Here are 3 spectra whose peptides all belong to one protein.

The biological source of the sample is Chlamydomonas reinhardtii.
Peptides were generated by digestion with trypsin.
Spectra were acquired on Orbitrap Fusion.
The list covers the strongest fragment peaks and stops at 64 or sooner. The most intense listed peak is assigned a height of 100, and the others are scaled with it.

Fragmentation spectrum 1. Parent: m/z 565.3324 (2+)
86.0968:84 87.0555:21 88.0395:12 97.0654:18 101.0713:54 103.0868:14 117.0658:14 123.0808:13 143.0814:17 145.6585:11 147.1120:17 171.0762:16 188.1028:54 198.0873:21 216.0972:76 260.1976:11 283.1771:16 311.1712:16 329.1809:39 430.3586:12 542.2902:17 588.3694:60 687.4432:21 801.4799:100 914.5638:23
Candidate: NTINVSQLLK [99%]
Peaks accounted for:
- L/I immonium, 86.0968
- a1, 87.0555
- Q immonium, 101.0713
- y1, 147.1120
- a2, 188.1028
- b2-18, 198.0873
- b2, 216.0972
- y2, 260.1976
- b3-18, 311.1712
- b3, 329.1809
- b5, 542.2902
- y5, 588.3694
- y6, 687.4432
- y7, 801.4799
- y8, 914.5638

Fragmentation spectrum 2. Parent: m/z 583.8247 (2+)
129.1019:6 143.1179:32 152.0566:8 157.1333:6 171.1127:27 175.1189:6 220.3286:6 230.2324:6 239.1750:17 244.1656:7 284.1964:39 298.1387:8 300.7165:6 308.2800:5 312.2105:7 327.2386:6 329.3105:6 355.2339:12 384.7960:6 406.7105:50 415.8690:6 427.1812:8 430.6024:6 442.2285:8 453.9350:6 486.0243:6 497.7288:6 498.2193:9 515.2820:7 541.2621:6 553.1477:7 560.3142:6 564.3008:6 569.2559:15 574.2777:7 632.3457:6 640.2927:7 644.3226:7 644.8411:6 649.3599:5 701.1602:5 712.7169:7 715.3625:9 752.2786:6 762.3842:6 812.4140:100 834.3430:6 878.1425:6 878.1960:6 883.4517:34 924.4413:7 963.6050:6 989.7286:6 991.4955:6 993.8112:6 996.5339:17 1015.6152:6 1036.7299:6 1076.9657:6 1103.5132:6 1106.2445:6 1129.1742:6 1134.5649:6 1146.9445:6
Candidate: AVIAPAEEAAPK [99%]
Peaks accounted for:
- y1-18, 129.1019
- a2, 143.1179
- b2, 171.1127
- y2, 244.1656
- b3, 284.1964
- internal-PAE, 298.1387
- a4, 327.2386
- b4, 355.2339
- y8^2+, 406.7105
- internal-PAEE, 427.1812
- y9^2+, 442.2285
- internal-PAEEA, 498.2193
- y5, 515.2820
- internal-PAEEAA, 569.2559
- y6, 644.3226
- y7, 715.3625
- y8, 812.4140
- y9, 883.4517
- y10, 996.5339

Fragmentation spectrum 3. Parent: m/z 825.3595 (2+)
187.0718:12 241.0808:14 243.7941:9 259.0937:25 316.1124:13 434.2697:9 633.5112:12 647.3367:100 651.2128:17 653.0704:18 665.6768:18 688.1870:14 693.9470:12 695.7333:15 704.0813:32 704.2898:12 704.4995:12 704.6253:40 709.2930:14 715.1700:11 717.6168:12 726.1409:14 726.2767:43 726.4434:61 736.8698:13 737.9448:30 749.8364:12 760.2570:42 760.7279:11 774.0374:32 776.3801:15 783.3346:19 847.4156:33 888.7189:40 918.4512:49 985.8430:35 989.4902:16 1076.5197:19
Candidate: GEEEESAAAEPSSTGAK [99%]
Peaks accounted for:
- b2, 187.0718
- b3, 316.1124
- y7, 647.3367
- y8, 776.3801
- y9, 847.4156
- y10, 918.4512
- y11, 989.4902
- y12, 1076.5197

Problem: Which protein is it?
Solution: HP domain-containing protein (CHLRE_12g524400v5, A0A2K3D4C8).

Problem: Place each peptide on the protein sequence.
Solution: AVIAPAEEAAPK (46-57), GEEEESAAAEPSSTGAK (66-82), NTINVSQLLK (312-321).

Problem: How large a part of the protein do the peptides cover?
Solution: 39 of 391 residues (10%).